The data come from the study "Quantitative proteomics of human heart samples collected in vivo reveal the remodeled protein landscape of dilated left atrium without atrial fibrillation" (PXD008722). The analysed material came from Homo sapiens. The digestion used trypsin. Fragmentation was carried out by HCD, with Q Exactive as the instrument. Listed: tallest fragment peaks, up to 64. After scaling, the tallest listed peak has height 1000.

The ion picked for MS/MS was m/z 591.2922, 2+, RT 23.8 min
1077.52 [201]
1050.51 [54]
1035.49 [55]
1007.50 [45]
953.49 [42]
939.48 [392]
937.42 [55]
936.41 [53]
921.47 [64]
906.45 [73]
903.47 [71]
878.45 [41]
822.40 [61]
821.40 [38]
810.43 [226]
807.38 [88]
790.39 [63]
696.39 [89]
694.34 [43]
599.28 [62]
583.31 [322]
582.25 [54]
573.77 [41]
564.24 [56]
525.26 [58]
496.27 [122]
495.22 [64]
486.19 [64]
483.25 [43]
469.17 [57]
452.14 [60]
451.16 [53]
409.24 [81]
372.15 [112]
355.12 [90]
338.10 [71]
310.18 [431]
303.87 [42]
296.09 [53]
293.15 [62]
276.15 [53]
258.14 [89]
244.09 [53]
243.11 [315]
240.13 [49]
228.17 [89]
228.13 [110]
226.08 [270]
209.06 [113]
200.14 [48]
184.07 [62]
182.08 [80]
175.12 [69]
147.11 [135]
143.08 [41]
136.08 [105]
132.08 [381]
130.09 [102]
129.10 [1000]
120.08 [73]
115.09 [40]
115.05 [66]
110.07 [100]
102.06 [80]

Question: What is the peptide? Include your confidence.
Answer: NQENISSVKY
Chance of being right: 99%

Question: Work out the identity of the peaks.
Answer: 102.06 -> Imm-E | 136.08 -> Imm-Y | 182.08 -> y1 | 200.14 -> int. NI-CO | 226.08 -> b2-NH3 | 228.13 -> int. NI | 228.17 -> int. VK | 243.11 -> b2 | 244.09 -> int. EN | 293.15 -> y2-NH3 | 310.18 -> y2 | 355.12 -> b3-NH3 | 372.15 -> b3 | 409.24 -> y3 | 469.17 -> b4-NH3 | 486.19 -> b4 | 496.27 -> y4 | 525.26 -> y9-H2O²⁺ | 582.25 -> b5-NH3 | 583.31 -> y5 | 599.28 -> b5 | 696.39 -> y6 | 810.43 -> y7 | 921.47 -> y8-H2O | 939.48 -> y8 | 1050.51 -> y9-NH3

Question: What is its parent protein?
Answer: Nebulette (NEBL, O76041), residues 741 to 750.

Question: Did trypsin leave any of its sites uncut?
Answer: Number missed: 1, directly after K9.

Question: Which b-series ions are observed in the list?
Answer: b2, b3, b4 and b5.